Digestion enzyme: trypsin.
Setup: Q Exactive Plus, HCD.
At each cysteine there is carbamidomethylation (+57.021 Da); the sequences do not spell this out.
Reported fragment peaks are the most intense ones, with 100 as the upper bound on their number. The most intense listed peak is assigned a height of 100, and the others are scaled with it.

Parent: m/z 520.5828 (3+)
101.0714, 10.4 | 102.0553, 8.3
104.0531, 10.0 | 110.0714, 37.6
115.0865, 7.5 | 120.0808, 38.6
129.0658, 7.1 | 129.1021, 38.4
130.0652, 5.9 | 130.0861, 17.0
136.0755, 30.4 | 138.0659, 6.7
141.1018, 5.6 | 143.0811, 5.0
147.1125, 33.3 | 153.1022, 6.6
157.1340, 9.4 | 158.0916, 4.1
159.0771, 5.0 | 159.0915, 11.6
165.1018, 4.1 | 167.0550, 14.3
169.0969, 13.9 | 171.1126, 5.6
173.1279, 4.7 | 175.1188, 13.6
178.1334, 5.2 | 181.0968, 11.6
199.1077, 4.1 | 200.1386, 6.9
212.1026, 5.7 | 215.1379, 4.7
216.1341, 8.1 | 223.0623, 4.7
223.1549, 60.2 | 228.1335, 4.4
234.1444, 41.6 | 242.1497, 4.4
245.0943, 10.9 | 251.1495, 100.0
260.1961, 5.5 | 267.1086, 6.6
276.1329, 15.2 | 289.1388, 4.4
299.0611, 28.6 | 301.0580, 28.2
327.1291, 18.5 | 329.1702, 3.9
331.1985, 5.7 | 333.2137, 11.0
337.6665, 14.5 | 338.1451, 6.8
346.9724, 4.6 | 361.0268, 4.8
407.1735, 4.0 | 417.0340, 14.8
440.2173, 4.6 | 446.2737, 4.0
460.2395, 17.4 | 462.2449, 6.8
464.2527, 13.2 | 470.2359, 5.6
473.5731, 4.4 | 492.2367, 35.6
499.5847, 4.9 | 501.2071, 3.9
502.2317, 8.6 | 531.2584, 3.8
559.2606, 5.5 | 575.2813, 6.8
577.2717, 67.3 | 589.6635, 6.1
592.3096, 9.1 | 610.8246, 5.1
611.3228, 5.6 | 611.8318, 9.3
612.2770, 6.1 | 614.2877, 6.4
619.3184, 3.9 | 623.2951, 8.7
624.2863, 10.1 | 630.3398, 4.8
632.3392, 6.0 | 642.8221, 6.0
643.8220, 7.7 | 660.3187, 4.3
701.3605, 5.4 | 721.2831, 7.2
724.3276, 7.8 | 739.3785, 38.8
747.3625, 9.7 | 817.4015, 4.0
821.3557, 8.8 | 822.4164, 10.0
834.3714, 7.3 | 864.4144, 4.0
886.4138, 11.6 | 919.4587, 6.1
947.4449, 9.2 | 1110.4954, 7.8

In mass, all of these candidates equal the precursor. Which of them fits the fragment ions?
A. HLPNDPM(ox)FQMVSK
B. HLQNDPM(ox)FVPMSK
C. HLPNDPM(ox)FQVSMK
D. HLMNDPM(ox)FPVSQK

The answer is A.

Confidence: near certain
Assignments:
251.1495 b2
577.2717 b5
223.1549 a2
234.1444 y2
739.3785 y6
120.0808 Imm-F
129.1021 y1-18
110.0714 Imm-H
492.2367 y8^2+
147.1125 y1
327.1291 int. PND
460.2395 y8-64^2+
130.0861 y1-17
276.1329 int. FQ
337.6665 b6^2+
464.2527 y4
886.4138 y7
333.2137 y3
245.0943 int. PM(ox)
101.0714 Imm-Q
822.4164 y7-64
104.0531 Imm-M
592.3096 y5
821.3557 b7
216.1341 y2-18
575.2813 y5-17
462.2449 b4
212.1026 int. PN
559.2606 b5-18
289.1388 b5^2+
407.1735 int. FQM